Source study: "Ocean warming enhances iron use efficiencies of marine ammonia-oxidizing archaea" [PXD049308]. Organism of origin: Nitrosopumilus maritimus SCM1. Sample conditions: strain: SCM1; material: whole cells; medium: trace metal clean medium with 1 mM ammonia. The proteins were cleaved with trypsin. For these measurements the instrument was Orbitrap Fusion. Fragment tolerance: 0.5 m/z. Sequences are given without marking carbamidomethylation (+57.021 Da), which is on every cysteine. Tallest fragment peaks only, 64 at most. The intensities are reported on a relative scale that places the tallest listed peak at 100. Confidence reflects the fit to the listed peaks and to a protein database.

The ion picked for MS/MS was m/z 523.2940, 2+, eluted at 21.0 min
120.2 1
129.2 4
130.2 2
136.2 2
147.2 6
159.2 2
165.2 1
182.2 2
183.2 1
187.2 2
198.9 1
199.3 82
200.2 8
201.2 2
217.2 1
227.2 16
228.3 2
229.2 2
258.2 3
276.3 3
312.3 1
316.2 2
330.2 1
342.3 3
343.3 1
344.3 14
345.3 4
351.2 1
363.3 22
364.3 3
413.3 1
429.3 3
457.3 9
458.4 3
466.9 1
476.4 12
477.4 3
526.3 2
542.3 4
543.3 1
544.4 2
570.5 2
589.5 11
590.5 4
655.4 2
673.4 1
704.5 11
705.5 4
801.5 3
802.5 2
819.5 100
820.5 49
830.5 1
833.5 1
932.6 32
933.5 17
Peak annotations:
mz,ion
147.2,y1
276.3,y2
363.3,y3
476.4,y4
589.5,y5
704.5,y6
819.5,y7
932.6,y8
227.2,b2
342.3,b3
457.3,b4
570.5,b5
129.2,y1-18
258.2,y2-18
801.5,y7-18
199.3,a2
429.3,a4
542.3,a5
364.3,y3 13C
477.4,y4 13C
590.5,y5 13C
705.5,y6 13C
820.5,y7 13C
933.5,y8 13C
Call: IIDDIISEK (0.99)
Modified residues: none
Mass error: +3.0 ppm
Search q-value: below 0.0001
From protein: peptidylprolyl isomerase (Nmar_0007, A9A4Z8)
Residues whose order the peaks leave open: none